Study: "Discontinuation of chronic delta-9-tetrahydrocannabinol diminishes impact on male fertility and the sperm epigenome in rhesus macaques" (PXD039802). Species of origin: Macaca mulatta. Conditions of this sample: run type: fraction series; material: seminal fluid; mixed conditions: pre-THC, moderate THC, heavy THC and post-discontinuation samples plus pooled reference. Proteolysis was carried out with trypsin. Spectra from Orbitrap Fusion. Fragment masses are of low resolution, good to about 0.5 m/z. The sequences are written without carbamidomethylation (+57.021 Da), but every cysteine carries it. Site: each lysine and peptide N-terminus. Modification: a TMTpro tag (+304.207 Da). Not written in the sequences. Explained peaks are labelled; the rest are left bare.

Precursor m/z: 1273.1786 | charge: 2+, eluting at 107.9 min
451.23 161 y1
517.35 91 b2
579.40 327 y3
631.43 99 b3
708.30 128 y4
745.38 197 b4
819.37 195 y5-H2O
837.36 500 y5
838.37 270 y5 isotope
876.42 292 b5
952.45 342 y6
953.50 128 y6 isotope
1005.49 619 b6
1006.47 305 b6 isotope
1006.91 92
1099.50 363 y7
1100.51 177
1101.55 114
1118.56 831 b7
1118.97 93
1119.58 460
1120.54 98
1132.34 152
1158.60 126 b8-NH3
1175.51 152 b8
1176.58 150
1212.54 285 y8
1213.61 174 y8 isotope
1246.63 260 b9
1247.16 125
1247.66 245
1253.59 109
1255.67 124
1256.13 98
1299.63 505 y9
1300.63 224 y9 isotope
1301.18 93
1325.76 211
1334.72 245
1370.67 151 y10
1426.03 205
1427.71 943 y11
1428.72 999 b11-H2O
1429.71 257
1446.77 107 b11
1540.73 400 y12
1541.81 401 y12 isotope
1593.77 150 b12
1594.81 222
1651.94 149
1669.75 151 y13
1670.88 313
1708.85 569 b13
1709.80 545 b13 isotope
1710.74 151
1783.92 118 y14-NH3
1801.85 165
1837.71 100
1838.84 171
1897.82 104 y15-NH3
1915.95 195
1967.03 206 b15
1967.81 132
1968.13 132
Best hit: VLNNMEIGASLFDEEGAK, probability 99%
Mods: only the fixed ones | Molecular formula: C99[13C]14H183N23[15N]4O36S | Calculated monoisotopic mass: 2544.3391 Da | Mass error: +1.4 ppm | Share of listed intensity explained: 71% | Bond coverage: 15 of 17 | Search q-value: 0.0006 | Measured neutral mass: 2544.343 Da | Order not fixed by the main ion series: V1-L2, G16-A17